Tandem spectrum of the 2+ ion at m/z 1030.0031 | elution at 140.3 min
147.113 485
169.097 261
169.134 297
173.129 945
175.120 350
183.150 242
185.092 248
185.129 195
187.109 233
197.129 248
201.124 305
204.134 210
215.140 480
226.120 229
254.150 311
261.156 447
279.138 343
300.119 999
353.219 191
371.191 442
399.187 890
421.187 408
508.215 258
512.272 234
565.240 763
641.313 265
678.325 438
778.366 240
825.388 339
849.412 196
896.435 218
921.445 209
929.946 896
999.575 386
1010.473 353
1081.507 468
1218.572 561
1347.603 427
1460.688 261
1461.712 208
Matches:
1) SIPSDVIEHANAFLGSC[+57.0215]GGK, probability 99%
Mass error: +3.7 ppm | Explained intensity: 69% | Bond coverage: 15 of 19 | Source protein: alanine transaminase (C32F10.8, O01685) | Measured neutral mass: 2057.992 Da | Order taken from the database: S1-I2, P3-V6
Peak assignments: y1 147.113; a2 173.129; internal PS 185.092; y2-NH3 187.109; b2 201.124; y2 204.134; y3 261.156; internal PSD 300.119; internal PSDV 399.187; y4 421.187; y5 508.215; internal PSDVI 512.272; y6 565.240; internal PSDVIE 641.313; y7 678.325; y8 825.388; y9 896.435; y18²⁺ 929.946; y10 1010.473; y11 1081.507; y12 1218.572; y13 1347.603; y14 1460.688

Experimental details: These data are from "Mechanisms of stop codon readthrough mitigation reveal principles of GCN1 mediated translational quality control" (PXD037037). Organisms in this study: Caenorhabditis elegans and Homo sapiens. Proteolysis was carried out with trypsin. These are HCD spectra acquired on Q Exactive HF.